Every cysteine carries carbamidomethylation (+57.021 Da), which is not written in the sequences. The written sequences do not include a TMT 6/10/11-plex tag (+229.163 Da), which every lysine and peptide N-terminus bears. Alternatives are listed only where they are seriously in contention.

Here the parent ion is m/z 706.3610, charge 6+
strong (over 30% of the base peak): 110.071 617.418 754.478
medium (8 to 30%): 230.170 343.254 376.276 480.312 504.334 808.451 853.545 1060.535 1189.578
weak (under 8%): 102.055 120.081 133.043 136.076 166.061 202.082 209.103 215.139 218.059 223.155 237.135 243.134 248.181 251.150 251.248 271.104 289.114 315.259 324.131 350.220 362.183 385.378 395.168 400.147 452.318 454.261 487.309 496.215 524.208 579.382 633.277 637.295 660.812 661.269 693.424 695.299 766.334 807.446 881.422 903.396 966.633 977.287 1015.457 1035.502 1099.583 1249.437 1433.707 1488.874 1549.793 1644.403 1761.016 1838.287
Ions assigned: 376.276 (y1), 504.334 (y2), 617.418 (y3), 754.478 (y4), 853.545 (y5), 966.633 (y6), 343.254 (b1), 480.312 (b2), 579.382 (b3), 693.424 (b4), 808.451 (b5), 1060.535 (b7), 1189.578 (b8), 660.812 (b9++), 1433.707 (b10), 1035.502 (b16++), 487.309 (y2-NH3), 315.259 (a1), 452.318 (a2), 202.082 (internal-SN), 209.103 (internal-HA), 215.139 (internal-LE-CO), 218.059 (internal-GC), 223.155 (internal-IH-CO), 237.135 (internal-HV), 243.134 (internal-LE), 251.150 (internal-IH), 271.104 (internal-SNS-H2O), 289.114 (internal-SNS), 324.131 (internal-HAD), 350.220 (internal-IVH), 395.168 (internal-HADA), 102.055 (E immonium), 110.071 (H immonium), 133.043 (C(cam) immonium), 230.170 (whole tag)
Possible peptides:
  LHVNDHDEMIIHADAEHLELGCASNSEIVHLQK (firm)
Theoretical neutral mass: 4232.1149 Da
Precursor error: +1.8 ppm
Share of listed intensity explained: 83%
Bond coverage: 16 of 32
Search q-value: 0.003

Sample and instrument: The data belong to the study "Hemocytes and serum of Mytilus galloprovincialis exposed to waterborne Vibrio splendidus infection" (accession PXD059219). The sample was obtained from Mytilus galloprovincialis. Mediterranean mussels were challenged with waterborne Vibrio splendidus for 24 hours and hemolymph proteomes were compared with unchallenged controls. Hemocytes and serum were analysed separately, each as a TMT 10-plex of 5 control and 5 infected pools, fractionated into 8 high-pH fractions. Digestion enzyme: trypsin. Instrument of acquisition: LTQ Orbitrap Elite.